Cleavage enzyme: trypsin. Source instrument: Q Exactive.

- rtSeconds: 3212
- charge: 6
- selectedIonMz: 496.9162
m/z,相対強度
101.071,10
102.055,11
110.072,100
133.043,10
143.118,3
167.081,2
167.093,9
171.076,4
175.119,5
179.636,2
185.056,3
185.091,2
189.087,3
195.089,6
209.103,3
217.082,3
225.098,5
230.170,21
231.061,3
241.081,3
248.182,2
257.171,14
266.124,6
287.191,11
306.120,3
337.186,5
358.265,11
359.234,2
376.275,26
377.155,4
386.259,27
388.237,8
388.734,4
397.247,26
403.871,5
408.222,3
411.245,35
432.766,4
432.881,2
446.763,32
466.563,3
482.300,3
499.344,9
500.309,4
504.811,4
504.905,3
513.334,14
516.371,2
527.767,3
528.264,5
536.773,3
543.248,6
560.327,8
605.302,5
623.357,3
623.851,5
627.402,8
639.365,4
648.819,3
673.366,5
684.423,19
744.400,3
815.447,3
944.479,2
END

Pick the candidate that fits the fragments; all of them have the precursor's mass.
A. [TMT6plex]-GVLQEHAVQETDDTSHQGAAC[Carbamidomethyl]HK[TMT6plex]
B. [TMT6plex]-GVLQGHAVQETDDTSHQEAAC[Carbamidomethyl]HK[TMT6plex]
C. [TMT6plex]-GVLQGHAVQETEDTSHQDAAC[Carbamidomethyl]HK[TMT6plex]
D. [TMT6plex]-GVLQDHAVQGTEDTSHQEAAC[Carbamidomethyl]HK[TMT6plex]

B, sequence [TMT6plex]-GVLQGHAVQETDDTSHQEAAC[Carbamidomethyl]HK[TMT6plex]. b and y ions matched: 12 for A, 24 for B, 17 for C and 20 for D.

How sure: confident, 99%
Assigned peaks: 110.072 is imm H, 411.245 is b6(2+), 446.763 is b7(2+), 386.259 is b2, 376.275 is y1, 230.170 is intact tag, 684.423 is b5, 513.334 is y2, 257.171 is y2(2+), 358.265 is a2, 102.055 is imm E, 287.191 is b1, 101.071 is imm Q, 133.043 is imm C(cam), 499.344 is b3, 167.093 is internal GH-28, 627.402 is b4, 560.327 is b9(2+), 266.124 is internal HQ, 543.248 is y12(3+), 195.089 is internal GH, 673.366 is y3, 337.186 is y3(2+), 528.264 is y7-17(2+), 605.302 is y8(2+), 403.871 is y8(3+), 225.098 is internal SH, 171.076 is internal TS-18, 217.082 is internal TD, 504.905 is y11(3+), 536.773 is y7(2+), 744.400 is y4, 189.087 is internal TS, 408.222 is y5(2+), 231.061 is internal DD, 648.819 is y9(2+), 527.767 is y7-18(2+), 466.563 is y10(3+), 209.103 is internal HA, 432.881 is y9(3+), 944.479 is y6